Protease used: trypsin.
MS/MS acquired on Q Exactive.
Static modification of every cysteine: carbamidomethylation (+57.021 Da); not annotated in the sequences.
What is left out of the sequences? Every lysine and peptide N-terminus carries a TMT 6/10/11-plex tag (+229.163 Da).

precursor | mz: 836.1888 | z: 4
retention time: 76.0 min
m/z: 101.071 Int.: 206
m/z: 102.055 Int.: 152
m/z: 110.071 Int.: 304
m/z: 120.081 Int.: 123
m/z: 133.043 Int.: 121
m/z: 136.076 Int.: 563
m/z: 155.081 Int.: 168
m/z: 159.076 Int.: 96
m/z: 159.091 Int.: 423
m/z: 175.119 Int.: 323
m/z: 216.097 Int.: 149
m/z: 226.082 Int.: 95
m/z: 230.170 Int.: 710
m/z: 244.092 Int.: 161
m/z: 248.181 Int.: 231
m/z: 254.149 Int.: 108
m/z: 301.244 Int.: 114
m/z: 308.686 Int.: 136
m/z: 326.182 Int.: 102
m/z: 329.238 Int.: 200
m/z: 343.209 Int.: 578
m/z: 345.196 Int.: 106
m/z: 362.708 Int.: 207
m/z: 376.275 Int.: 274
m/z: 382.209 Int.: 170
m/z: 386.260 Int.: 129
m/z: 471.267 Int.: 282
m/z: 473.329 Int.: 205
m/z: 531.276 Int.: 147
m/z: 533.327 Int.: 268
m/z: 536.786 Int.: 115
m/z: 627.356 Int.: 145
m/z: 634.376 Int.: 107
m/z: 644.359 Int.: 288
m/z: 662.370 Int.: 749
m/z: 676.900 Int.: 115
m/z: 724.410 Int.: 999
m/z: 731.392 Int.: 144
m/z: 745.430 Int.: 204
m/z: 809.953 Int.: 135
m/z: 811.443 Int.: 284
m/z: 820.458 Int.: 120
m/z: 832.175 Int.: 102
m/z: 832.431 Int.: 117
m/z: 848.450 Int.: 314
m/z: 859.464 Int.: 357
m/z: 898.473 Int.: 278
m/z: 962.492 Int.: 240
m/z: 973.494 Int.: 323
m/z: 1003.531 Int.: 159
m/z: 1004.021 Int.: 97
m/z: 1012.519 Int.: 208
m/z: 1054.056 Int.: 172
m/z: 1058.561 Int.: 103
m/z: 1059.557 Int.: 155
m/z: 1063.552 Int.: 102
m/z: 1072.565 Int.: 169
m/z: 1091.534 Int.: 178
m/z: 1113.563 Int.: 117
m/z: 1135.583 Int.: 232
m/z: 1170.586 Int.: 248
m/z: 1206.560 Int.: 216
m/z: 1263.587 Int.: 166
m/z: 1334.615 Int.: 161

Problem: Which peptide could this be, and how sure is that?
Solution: DWLSQNVYTCQVEHNKETFQK
Conf.: confident, 99%

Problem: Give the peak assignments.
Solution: 101.071 = immonium Q, 102.055 = immonium E, 110.071 = immonium H, 120.081 = immonium F, 133.043 = immonium C(cam), 136.076 = immonium Y, 159.091 = immonium W, 230.170 = whole tag, 345.196 = b_1, 376.275 = y_1, 531.276 = b_2, 634.376 = y_3-NH3, 644.359 = b_3, 676.900 = y_7(2+), 731.392 = b_4, 745.430 = y_8(2+), 809.953 = y_9(2+), 973.494 = b_6, 1003.531 = y_12(2+), 1054.056 = y_13(2+), 1072.565 = b_7, 1135.583 = y_14(2+)
Likely interfering peptide: VGFEWNEDGAGTNSSPGVQPAR, charge 3, m/z 835.41; its peaks: 175.119 = y_1, 343.209 = y_3, 386.260 = b_2, 471.267 = y_4, 533.327 = b_3, 627.356 = y_6, 662.370 = b_4, 724.410 = y_7, 811.443 = y_8, 848.450 = b_5, 898.473 = y_9, 962.492 = b_6, 1012.519 = y_10, 1091.534 = b_7, 1113.563 = y_11, 1170.586 = y_12, 1206.560 = b_8, 1263.587 = b_9, 1334.615 = b_10